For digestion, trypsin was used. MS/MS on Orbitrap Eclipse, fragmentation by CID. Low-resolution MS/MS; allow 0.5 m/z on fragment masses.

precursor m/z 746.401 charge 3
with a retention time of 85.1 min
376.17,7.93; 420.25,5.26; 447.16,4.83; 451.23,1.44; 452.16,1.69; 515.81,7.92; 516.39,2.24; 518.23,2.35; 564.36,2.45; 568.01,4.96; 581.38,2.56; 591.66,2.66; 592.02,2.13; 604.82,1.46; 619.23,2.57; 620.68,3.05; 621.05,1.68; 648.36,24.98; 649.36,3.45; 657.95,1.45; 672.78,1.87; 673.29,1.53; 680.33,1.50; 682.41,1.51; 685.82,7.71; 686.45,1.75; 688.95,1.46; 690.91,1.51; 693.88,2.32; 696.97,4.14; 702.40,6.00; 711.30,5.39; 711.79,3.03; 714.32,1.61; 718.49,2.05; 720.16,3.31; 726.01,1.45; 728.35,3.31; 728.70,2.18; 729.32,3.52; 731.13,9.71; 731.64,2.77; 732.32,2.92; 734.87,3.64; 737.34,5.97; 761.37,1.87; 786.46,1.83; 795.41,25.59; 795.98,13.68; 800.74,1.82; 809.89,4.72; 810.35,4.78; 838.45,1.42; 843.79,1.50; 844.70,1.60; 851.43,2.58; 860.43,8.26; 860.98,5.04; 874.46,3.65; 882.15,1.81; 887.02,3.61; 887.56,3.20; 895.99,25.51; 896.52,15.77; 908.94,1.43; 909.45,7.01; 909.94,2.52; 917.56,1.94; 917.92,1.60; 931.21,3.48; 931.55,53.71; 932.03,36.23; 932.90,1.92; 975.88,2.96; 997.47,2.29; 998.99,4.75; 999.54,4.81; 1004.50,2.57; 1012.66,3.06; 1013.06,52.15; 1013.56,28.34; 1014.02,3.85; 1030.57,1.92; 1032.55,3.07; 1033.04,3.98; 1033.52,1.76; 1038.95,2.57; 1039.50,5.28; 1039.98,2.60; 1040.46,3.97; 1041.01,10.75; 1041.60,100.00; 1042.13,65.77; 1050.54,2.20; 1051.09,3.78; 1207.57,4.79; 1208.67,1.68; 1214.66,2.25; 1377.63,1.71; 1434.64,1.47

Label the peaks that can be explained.
| m/z | ion |
|---|---|
| 376.17 | y3 |
| 420.25 | b1 |
| 447.16 | y4 |
| 518.23 | y5 |
| 619.23 | y6 |
| 648.36 | b3 |
| 649.36 | b3 M+1 |
| 702.40 | b9 2+ |
| 729.32 | y7-H2O |
| 795.41 | y14 2+ |
| 860.43 | b12 2+ |
| 874.46 | b5 |
| 895.99 | b13 2+ |
| 909.45 | y16 2+ |
| 931.55 | b14 2+ |
| 997.47 | y9 |
| 1012.66 | b6-H2O |
| 1013.06 | b15 2+ |
| 1041.60 | b16 2+ |
| 1207.57 | y11 |
| 1208.67 | y11 M+1 |

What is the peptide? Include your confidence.
[TMTpro]-DLDLLRPIYSQTAAYGH
Reliability: near certain

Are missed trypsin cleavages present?
There are none.

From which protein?
S-adenosylmethionine synthase (metK, A0A291Q450), residues 361 to 377.

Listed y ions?
y3, y4, y5, y6, y9, y11, y14 and y16.

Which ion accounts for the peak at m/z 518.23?
For m/z 518.23, the assignment is y5: the last 5 residues (AAYGH), charge 1+.